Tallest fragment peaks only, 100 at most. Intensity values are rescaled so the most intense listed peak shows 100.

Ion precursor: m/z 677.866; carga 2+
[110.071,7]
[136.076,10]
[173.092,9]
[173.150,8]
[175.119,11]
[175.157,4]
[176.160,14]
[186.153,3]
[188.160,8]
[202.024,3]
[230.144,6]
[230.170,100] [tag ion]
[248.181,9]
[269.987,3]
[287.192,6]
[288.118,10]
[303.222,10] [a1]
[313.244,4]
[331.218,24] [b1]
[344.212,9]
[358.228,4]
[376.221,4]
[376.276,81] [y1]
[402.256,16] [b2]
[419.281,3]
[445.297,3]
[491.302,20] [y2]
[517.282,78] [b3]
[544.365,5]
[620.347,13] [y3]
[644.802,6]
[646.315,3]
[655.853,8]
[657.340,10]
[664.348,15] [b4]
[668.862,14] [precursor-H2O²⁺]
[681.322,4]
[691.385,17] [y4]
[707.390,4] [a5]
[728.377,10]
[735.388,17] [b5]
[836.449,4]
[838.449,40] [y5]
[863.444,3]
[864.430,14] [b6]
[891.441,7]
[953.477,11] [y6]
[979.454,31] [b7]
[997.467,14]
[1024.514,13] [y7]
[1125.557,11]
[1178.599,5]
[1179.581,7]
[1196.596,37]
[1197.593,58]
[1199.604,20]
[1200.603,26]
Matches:
1. [+229.1629]-TADFAEDK[+229.1629] - secure
Formula: C54[13C]8H97N11[15N]2O20; Bond coverage: 7 of 7; Source protein: Albumin (ALB, P02769); Location: 329-336; Protein's organism: Bos taurus; Neutral mass: 1353.717 Da; Order taken from the database: none

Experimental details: Species in the dataset: Homo sapiens and Mus musculus. Sample conditions: method: TMT isobaric labelling, high pH reversed-phase fractionation, nanoLC-MS/MS DDA; fraction: fraction 7. Cleavage enzyme: trypsin. Fragmentation: HCD.